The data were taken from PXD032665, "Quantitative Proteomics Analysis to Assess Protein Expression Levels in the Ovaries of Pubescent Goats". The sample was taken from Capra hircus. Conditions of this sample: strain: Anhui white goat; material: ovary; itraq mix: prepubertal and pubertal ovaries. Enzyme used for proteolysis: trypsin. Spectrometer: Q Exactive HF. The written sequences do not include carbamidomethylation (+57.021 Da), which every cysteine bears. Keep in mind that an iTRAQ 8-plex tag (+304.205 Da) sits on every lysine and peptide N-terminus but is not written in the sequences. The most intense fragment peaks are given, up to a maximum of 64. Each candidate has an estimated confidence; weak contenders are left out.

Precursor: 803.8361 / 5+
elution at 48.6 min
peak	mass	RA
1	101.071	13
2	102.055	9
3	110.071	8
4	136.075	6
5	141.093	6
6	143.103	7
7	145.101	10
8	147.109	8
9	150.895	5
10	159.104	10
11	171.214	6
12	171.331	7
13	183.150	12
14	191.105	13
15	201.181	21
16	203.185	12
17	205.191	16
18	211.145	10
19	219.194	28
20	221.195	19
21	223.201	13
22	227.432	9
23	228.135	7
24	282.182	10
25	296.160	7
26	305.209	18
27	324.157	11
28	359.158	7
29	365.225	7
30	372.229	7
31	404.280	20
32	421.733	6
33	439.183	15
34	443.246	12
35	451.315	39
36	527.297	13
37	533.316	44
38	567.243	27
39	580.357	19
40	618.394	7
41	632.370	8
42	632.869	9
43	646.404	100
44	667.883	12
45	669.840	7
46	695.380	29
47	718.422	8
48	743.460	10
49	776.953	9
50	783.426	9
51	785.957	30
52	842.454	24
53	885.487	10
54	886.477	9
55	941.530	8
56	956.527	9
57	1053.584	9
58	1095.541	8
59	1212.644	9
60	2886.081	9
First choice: VELPPEDQVQAPPEEKPAPLATEVFDEK, 90%
Mods: only the fixed ones
Formula: C160[13C]21H288N41[15N]3O57
Mass error: -4.1 ppm
Cleavages seen: 10 of 27
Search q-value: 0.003
Peak annotations: 646.404 b3, 533.316 b2, 451.315 y1, 695.380 y3, 567.243 internal-PPEDQ, 842.454 y4, 404.280 b1, 580.357 y2, 439.183 internal-PPED, 101.071 immonium Q, 324.157 internal-PPE, 743.460 b4, 282.182 internal-APL, 102.055 immonium E, 956.527 internal-PEEKPA, 1212.644 b8, 941.530 y5, 421.733 y4^2